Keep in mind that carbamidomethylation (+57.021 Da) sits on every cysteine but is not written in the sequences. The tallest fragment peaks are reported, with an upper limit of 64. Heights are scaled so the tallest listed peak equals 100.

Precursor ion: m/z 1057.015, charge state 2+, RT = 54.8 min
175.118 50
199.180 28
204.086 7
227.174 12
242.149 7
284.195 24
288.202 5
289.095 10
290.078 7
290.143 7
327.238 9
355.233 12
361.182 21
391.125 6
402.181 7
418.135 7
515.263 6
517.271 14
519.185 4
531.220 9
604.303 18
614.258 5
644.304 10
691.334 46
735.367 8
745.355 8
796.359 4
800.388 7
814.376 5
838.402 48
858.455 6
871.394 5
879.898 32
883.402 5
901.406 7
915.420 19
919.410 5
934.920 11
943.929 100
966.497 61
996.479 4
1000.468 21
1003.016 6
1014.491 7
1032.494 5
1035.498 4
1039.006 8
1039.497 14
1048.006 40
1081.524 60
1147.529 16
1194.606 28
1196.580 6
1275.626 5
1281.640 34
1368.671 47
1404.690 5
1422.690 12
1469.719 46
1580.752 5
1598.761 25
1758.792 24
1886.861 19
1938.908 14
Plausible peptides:
#1 LIGACETSSIDKFSSGVADR - 0.99
Modifications: only the fixed ones | Monoisotopic mass: 2112.0157 Da | Intensity explained: 92% | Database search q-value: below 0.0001 | Neutral mass: 2112.015 Da | Residues the ladder does not order: G16-V17
Matched peaks:
175.118 y_1
199.180 a_2
227.174 b_2
242.149 int IGA
284.195 b_3
289.095 int GAC
290.078 int CE
290.143 y_2
327.238 a_4
355.233 b_4
361.182 y_3
391.125 int CET
402.181 int IGAC
418.135 int GACE
515.263 b_5
517.271 y_5
604.303 y_6
644.304 b_6
691.334 y_7
735.367 y_14 2+
745.355 b_7
814.376 b_8-H2O
838.402 y_8
871.394 y_16-NH3 2+
879.898 y_16 2+
901.406 b_9-H2O
915.420 y_17 2+
919.410 b_9
934.920 y_18-H2O 2+
943.929 y_18 2+
966.497 y_9
1000.468 y_19 2+
1014.491 b_10-H2O
1032.494 b_10
1048.006 parent-H2O 2+
1081.524 y_10
1147.529 b_11
1194.606 y_11
1275.626 b_12
1281.640 y_12
1368.671 y_13
1404.690 b_13-H2O
1422.690 b_13
1469.719 y_14
1580.752 y_15-H2O
1598.761 y_15
1758.792 y_16
1886.861 y_18
1938.908 b_19

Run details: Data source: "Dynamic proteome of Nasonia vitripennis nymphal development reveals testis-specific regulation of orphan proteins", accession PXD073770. Material from Nasonia vitripennis was analysed. Proteolytic enzyme: trypsin. Instrument of acquisition: Q Exactive HF.